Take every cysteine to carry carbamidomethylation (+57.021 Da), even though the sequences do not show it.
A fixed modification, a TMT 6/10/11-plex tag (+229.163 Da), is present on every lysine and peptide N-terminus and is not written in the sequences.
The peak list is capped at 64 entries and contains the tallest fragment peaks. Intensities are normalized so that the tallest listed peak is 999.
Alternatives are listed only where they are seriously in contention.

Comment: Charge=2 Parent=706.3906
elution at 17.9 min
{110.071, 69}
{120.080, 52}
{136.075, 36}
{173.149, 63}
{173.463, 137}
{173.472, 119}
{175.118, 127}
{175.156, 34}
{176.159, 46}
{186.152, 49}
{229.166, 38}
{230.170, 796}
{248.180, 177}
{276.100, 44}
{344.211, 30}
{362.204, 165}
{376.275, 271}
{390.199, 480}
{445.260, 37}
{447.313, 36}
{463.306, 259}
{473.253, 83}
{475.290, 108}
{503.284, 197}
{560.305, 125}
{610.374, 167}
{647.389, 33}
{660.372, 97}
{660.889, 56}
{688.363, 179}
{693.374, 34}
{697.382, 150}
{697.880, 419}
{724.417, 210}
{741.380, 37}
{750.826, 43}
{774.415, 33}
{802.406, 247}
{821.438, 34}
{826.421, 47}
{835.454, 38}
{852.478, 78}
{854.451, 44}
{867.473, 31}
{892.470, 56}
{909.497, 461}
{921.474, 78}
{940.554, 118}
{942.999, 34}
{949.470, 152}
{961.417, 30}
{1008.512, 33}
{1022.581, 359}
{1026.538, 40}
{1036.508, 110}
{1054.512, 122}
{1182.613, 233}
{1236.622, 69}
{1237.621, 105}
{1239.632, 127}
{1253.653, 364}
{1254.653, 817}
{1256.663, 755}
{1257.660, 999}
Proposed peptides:
#1 CLGQNFSK, firm
Formula: C56[13C]8H104N14[15N]2O17S
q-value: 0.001
Protein: proline--tRNA ligase (CTHT_0036140, G0S7A3)
Protein positions: 268-275
Order taken from the database: none
Ions assigned: imm F at 120.080, whole tag at 230.170, a_1 at 362.204, y_1 at 376.275, b_1 at 390.199, y_2 at 463.306, a_2 at 475.290, b_2 at 503.284, b_3 at 560.305, y_3 at 610.374, a_4 at 660.372, b_4 at 688.363, prec-H2O++ at 697.382, prec-NH3++ at 697.880, y_4 at 724.417, a_5 at 774.415, b_5 at 802.406, y_5-NH3 at 835.454, y_5 at 852.478, y_6-NH3 at 892.470, y_6 at 909.497, a_6 at 921.474, b_6 at 949.470, a_7 at 1008.512, y_7 at 1022.581, b_7 at 1036.508

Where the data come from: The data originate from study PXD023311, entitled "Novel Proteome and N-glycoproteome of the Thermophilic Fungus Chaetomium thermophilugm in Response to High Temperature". The sample was obtained from Thermochaetoides thermophila. Enzyme used for proteolysis: trypsin. The instrument was Q Exactive Plus, and the fragmentation method was HCD.